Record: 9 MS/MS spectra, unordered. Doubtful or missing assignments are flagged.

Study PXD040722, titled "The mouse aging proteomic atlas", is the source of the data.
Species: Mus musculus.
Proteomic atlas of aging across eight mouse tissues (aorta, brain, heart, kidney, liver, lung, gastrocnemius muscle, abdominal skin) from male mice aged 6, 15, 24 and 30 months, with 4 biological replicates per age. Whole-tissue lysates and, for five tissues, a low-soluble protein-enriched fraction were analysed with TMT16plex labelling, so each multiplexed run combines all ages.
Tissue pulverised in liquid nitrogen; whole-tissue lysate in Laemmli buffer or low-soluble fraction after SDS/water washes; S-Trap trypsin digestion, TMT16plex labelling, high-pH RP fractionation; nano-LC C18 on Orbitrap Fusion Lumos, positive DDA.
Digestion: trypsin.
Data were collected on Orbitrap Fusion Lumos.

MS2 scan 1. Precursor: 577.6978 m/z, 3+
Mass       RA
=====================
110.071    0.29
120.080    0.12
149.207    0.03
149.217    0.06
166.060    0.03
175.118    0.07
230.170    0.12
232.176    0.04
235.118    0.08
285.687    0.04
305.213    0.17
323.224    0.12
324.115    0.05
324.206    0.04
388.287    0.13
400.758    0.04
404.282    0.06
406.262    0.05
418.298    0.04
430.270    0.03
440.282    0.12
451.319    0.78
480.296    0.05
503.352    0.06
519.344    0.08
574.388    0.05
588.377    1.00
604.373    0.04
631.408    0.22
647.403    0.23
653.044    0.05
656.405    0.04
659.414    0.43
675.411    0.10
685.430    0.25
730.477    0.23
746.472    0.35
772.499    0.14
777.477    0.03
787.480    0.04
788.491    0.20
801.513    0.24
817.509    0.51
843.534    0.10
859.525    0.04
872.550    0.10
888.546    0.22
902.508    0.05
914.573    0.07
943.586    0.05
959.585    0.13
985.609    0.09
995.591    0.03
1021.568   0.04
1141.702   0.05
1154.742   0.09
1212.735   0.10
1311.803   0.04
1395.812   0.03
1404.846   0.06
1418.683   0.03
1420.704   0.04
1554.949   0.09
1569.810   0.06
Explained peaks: no assignments
Best hit: no reliable match

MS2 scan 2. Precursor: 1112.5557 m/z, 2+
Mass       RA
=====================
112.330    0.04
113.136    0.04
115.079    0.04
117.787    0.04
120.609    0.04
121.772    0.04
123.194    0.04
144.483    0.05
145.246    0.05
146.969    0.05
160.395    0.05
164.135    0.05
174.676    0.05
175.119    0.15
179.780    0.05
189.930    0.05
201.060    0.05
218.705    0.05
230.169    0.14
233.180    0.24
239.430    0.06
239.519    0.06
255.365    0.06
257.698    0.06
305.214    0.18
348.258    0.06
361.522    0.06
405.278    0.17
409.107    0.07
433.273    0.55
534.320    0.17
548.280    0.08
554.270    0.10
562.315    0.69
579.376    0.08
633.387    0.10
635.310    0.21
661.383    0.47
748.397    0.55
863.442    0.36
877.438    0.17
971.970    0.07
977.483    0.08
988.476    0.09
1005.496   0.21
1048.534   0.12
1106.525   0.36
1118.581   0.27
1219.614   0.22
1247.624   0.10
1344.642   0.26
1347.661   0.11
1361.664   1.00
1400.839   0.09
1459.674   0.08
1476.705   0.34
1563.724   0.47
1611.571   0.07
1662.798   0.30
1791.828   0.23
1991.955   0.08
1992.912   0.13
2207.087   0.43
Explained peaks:
y1 175.119
y5 548.280
y6 635.310
y7 748.397
y8 877.438
y9 1005.496
y10 1118.581
y11 1247.624
y12 1361.664
y14 1563.724
y15 1662.798
y16 1791.828
b1 433.273
b2 562.315
b3 661.383
b5 863.442
b6 977.483
b7 1106.525
b8 1219.614
b9 1347.661
b10 1476.705
y9-NH3 988.476
y12-NH3 1344.642
b10-NH3 1459.674
a1 405.278
a2 534.320
a3 633.387
tag ion 305.214
Best hit: [TMTpro]-QEVSDNELQELSTQGSR (confidence 99%)
Modified residues: a TMTpro tag on the N-terminus
Elemental formula: C84[13C]7H151N25[15N]2O37
Calculated monoisotopic mass: 2223.0940 Da
From protein: Clusterin (Clu, Q06890)
Location: 23-39
Protein's organism: Mus musculus
Residues whose order the peaks leave open: S4-D5, T13-S16

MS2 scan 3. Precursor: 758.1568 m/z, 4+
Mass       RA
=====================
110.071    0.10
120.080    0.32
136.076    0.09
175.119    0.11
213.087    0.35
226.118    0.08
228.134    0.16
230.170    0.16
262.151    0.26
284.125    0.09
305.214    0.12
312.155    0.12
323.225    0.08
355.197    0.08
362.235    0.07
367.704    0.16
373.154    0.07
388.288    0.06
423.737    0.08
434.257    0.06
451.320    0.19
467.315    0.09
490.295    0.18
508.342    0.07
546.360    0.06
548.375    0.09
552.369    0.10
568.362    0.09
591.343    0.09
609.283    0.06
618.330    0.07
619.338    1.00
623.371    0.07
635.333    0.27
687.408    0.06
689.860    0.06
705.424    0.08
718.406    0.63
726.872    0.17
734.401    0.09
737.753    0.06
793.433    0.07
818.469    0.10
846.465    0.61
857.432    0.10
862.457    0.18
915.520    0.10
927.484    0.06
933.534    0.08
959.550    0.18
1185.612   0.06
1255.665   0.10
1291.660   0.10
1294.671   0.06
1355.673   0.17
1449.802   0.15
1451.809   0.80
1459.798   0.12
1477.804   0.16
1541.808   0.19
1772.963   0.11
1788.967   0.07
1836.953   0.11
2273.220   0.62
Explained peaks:
y1 451.320
y2 552.369
y3 705.424
y5 933.534
y10 1541.808
b1 362.235
b3 490.295
b4 619.338
b5 718.406
b6 846.465
b7 959.550
y3-H2O 687.408
y5-H2O 915.520
y10-CH4SO 1477.804
y13-CH4SO 1788.967
a4 591.343
a6 818.469
internal APD 284.125
internal PDV 312.155
internal PQM[Oxidation] 373.154
internal PQM[Oxidation]HV 609.283
imm. H 110.071
imm. F 120.080
tag ion 305.214
Best hit: [TMTpro]-GGAEVQIFAPDVPQM[Oxidation]HVIDH[Oxidation]TK[TMTpro] (confidence 65%); alternatively [TMTpro]-GGAEVQIFAPDVP[Oxidation]QMHVIDH[Oxidation]TK[TMTpro] (confidence 5%); alternatively none of these (confidence 30%)
The peaks do not settle the modification site.

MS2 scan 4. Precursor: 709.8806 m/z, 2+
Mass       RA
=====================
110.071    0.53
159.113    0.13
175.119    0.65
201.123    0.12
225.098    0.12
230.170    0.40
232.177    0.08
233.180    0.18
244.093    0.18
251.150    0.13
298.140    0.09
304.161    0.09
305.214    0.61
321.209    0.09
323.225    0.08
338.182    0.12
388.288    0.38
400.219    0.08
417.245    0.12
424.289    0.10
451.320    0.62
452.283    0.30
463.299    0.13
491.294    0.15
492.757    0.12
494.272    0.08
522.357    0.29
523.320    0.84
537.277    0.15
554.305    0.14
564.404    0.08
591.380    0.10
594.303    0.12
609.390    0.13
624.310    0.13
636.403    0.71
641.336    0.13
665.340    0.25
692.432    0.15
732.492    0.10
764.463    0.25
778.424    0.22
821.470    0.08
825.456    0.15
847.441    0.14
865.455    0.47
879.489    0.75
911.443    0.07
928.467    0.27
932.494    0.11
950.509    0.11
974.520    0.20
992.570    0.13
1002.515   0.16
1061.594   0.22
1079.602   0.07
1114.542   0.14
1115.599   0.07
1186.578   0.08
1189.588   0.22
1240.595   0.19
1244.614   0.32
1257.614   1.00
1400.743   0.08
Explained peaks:
y1 175.119
y2 304.161
y3 417.245
y4 554.305
y5 641.336
y7 825.456
y8 928.467
b1 491.294
b2 594.303
b3 665.340
b4 778.424
b5 865.455
b6 1002.515
b7 1115.599
y3-NH3 400.219
y4-NH3 537.277
y5-NH3 624.310
y8-NH3 911.443
b5-H2O 847.441
b6-H2O++ 492.757
a1 463.299
a6 974.520
internal LSH 338.182
imm. H 110.071
tag ion 305.214
Best hit: [+304.2071]-WCALSHLER (confidence 90%)

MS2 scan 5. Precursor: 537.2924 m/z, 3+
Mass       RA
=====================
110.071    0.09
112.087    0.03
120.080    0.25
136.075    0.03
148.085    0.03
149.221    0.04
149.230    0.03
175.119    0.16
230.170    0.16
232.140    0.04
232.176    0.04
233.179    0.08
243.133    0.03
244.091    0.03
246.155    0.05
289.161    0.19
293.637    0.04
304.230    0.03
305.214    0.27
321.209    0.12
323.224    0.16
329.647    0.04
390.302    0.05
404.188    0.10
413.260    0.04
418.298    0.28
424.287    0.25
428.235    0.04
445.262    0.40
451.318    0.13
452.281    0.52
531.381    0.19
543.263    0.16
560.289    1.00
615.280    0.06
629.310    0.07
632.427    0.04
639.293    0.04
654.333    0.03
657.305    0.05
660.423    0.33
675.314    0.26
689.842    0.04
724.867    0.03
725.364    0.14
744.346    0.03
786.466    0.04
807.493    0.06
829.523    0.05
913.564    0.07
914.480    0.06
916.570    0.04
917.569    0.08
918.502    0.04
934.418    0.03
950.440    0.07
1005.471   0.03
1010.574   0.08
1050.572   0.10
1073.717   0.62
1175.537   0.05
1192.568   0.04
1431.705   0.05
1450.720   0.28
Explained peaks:
y1 175.119
y2 232.140
y3 289.161
y4 445.262
y5 560.289
y6 675.314
y8 950.440
y10 1192.568
b1 418.298
b2 531.381
b3 660.423
b4 807.493
b6 1050.572
y4-NH3 428.235
y5-NH3 543.263
y6-H2O 657.305
y6-NH3++ 329.647
y10-NH3 1175.537
a1 390.302
a3 632.427
internal LE 243.133
internal QN[Deamidated] 244.091
imm. R-NH3 112.087
imm. F 120.080
tag ion 305.214
Best hit: [TMTpro]-LLEFQN[Deamidated]DRGGR (confidence 99%)
Modified residues: a TMTpro tag on the N-terminus and deamidation on N6
Elemental formula: C63[13C]7H113N19[15N]2O22
Calculated monoisotopic mass: 1608.8545 Da
Residues whose order the peaks leave open: none

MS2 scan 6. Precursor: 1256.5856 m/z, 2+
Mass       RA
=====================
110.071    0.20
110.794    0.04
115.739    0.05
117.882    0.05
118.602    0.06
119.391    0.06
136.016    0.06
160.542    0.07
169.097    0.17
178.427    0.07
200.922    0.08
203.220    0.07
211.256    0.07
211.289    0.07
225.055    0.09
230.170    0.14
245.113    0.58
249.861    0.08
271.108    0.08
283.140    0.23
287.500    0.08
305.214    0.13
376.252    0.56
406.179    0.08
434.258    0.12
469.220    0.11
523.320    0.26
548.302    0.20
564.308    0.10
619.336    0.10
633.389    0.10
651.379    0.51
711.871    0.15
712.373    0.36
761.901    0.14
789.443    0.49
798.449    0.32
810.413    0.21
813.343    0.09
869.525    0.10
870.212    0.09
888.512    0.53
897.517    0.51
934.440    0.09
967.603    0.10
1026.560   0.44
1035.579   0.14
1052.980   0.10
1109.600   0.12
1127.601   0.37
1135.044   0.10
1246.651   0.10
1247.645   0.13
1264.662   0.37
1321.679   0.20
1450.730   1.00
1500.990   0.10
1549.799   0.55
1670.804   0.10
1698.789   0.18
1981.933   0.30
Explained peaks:
y2 245.113
b1 376.252
b2 523.320
b3 651.379
b4 798.449
b5 897.517
b6 1026.560
b7 1127.601
b8 1264.662
b9 1321.679
b10 1450.730
b11 1549.799
b12 1698.789
b7-H2O 1109.600
b8-H2O 1246.651
b8-NH3 1247.645
a5 869.525
a12 1670.804
internal PA 169.097
internal PAN 283.140
internal PANW 469.220
imm. H 110.071
tag ion 305.214
Best hit: [+304.2071]-AFQFVETHGEVC[+45.9877]PANWTPE (confidence 90%)

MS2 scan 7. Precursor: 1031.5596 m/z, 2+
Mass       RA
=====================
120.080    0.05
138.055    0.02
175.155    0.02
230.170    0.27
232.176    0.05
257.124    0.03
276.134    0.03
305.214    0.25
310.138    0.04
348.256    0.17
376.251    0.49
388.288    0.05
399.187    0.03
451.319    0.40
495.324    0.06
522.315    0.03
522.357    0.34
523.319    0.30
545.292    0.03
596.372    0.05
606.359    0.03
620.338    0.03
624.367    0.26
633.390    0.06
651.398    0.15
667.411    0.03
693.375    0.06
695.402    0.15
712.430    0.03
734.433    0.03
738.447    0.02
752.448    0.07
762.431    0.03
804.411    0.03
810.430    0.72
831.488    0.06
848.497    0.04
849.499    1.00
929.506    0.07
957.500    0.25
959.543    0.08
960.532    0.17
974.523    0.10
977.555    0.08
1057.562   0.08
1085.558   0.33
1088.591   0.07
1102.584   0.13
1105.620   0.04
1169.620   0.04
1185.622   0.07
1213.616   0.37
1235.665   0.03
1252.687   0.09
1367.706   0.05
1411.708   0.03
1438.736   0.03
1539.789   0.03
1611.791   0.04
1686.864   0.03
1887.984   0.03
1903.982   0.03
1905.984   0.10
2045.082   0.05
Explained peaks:
y1 451.319
y2 522.357
y3 651.398
y4 752.448
y5 849.499
y6 977.555
y7 1105.620
y8 1252.687
y9 1367.706
y10 1438.736
y11 1539.789
y12 1686.864
b1 376.251
b2 523.319
b3 624.367
b4 695.402
b5 810.430
b6 957.500
b7 1085.558
b8 1213.616
b10 1411.708
b12 1611.791
y3-H2O 633.390
y4-H2O 734.433
y5-H2O 831.488
y6-H2O 959.543
y6-NH3 960.532
y7-NH3 1088.591
y8-NH3 1235.665
b3-H2O 606.359
a1 348.256
a2 495.324
a3 596.372
a4 667.411
a6 929.506
a7 1057.562
a8 1185.622
internal QQ 257.124
internal FQ 276.134
internal PTEA 399.187
imm. F 120.080
tag ion 305.214
Best hit: [TMTpro]-AFTADFQQPTEAK[TMTpro] (confidence 99%)
Modified residues: a TMTpro tag on the N-terminus and a TMTpro tag on K13
Elemental formula: C81[13C]14H146N18[15N]4O28
Calculated monoisotopic mass: 2061.1028 Da
From protein: Serine protease inhibitor A3K (Serpina3k, P07759)
Location: 164-176
Protein's organism: Mus musculus
Residues whose order the peaks leave open: none

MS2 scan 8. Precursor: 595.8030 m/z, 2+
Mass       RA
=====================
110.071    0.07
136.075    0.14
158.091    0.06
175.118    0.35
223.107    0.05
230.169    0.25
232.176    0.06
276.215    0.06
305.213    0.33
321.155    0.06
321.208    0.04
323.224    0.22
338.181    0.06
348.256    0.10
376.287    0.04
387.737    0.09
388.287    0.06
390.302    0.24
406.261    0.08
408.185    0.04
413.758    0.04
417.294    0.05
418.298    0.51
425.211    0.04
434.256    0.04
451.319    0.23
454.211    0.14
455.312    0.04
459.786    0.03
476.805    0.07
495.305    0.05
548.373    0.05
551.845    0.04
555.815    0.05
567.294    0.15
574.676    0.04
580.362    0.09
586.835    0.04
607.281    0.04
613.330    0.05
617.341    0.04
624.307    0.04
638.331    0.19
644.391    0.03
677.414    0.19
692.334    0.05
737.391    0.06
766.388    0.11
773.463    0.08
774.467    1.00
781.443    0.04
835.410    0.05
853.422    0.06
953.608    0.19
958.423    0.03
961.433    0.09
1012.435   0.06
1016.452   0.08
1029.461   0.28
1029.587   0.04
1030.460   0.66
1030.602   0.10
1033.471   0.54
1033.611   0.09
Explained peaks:
y1 175.118
y2 338.181
y3 425.211
y5 624.307
y6 737.391
b1 454.211
b2 567.294
b3 638.331
b4 766.388
b5 853.422
y1-NH3 158.091
y2-NH3 321.155
y3-NH3 408.185
y5-NH3 607.281
b5-H2O 835.410
imm. Y 136.075
tag ion 305.213
Best hit: [+304.2071]-C[+45.9877]IAQSYR (confidence 85%); alternatively none of these (confidence 15%)
From protein: Asparagine--tRNA ligase, cytoplasmic (Nars1, Q8BP47)
Location: 327-333
Protein's organism: Mus musculus

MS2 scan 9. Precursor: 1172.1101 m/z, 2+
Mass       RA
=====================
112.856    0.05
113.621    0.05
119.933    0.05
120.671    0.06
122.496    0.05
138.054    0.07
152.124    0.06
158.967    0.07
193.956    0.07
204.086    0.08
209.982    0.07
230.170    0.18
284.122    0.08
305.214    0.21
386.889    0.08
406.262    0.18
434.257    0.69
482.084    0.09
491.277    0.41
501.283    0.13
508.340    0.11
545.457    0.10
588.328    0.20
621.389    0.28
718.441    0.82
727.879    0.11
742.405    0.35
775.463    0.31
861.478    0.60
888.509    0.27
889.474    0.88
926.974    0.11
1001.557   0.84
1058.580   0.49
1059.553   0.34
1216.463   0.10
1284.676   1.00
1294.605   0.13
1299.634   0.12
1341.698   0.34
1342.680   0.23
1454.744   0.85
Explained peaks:
y2 508.340
y3 621.389
y4 718.441
y5 775.463
y6 888.509
y7 1001.557
y8 1058.580
y10 1284.676
y11 1341.698
y12 1454.744
y12++ 727.879
y16++ 926.974
b1 434.257
b2 491.277
b3 588.328
b5 742.405
b6 889.474
a1 406.262
a6 861.478
internal P[Oxidation]GP[Oxidation] 284.122
tag ion 305.214
Best hit: [TMTpro]-EGPPGFP[Oxidation]GP[Oxidation]P[Oxidation]GP[Oxidation]P[Oxidation]GPP[Oxidation]GK[TMTpro] (confidence 75%); alternatively none of these (confidence 25%)